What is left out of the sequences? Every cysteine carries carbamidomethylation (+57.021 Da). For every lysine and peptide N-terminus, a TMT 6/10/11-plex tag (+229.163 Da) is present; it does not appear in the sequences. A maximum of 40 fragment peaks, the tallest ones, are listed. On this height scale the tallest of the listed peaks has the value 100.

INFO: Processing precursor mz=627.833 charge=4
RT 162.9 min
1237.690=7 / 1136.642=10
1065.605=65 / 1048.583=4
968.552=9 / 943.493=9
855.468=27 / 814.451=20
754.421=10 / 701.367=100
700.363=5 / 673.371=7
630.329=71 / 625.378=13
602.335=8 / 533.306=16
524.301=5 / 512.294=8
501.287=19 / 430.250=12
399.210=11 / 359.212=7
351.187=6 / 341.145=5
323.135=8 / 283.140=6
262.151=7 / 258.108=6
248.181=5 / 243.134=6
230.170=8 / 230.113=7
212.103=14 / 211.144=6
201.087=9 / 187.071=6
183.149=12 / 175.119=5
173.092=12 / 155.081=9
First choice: EAAEAIEAEGATAPLTELLHSR
Match confidence: 0.99
Other candidates: none found
Modified residues: only the fixed ones
Calculated mass: 2507.3070 Da
Intensity explained: 94%
From protein: Catenin beta-1 (CTNNB1, P35222)
Protein positions: 626-647
Measured neutral mass: 2507.303 Da
Stretches of unproven order: A8-A11
Annotated peaks: 175.119 = y1, 262.151 = y2, 399.210 = y3, 512.294 = y4, 625.378 = y5, 754.421 = y6, 855.468 = y7, 968.552 = y8, 1065.605 = y9, 533.306 = y9^2, 1136.642 = y10, 1237.690 = y11, 359.212 = b1, 430.250 = b2, 501.287 = b3, 630.329 = b4, 701.367 = b5, 814.451 = b6, 943.493 = b7, 1048.583 = y9-NH3, 524.301 = y9-H2O^2, 602.335 = a4, 673.371 = a5, 155.081 = AT-H2O internal, 173.092 = AT internal, 183.149 = PL-CO internal, 187.071 = EG internal, 201.087 = AE internal, 211.144 = PL internal, 212.103 = GAT-H2O internal, 230.113 = GAT internal, 243.134 = IE internal, 258.108 = AEG internal, 230.170 = whole tag

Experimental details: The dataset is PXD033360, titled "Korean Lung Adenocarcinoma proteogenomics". Sampled organism(s): Homo sapiens. Recorded for this sample: material: lung tissue; clinical group: never-smoker lung adenocarcinoma without EGFR or ALK alteration; extract: tryptic peptides, high-pH reversed-phase fraction, global proteome; fraction: 20. Peptides were produced with trypsin as the protease. The instrument was Q Exactive, and the fragmentation method was HCD.